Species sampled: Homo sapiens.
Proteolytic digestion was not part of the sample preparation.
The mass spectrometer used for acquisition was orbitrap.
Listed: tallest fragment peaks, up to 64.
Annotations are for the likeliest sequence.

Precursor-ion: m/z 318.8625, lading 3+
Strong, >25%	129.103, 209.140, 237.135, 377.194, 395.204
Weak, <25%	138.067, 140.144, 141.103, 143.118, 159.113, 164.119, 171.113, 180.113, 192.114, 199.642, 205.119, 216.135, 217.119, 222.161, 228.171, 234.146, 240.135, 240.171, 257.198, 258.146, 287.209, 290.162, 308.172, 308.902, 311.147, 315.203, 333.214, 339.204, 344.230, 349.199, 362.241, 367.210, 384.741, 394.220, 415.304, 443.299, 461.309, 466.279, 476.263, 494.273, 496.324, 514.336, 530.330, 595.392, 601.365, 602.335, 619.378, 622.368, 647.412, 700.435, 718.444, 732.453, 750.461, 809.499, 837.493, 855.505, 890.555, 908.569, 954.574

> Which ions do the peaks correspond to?
205.12,y2
333.21,y3
461.31,y4
647.41,y6
718.44,y7
237.14,b2
308.17,b3
395.20,b4
494.27,b5
622.37,b6
750.46,b7
837.49,b8
315.20,y3-18
443.30,y4-18
700.44,y7-18
290.16,b3-18
377.19,b4-18
476.26,b5-18
732.45,b7-18
209.14,a2
367.21,a4
466.28,a5
809.50,a8
954.57,p
143.12,internal VA-28
171.11,internal VA
216.14,internal KS
228.17,internal VK
240.14,internal VAS-18
257.20,internal KK
258.15,internal VAS
344.23,internal KKS

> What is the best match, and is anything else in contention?
  HVASVKKSV, probability 0.99

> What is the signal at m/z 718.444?
m/z 718.444 corresponds to y7, i.e. the last 7 residues (ASVKKSV), charge 1+.

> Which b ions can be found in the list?
b2, b3, b4, b5, b6, b7 and b8.

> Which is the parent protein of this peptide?
Echinoderm microtubule-associated protein-like 4 (EML4, Q9HC35), residues 58 to 66.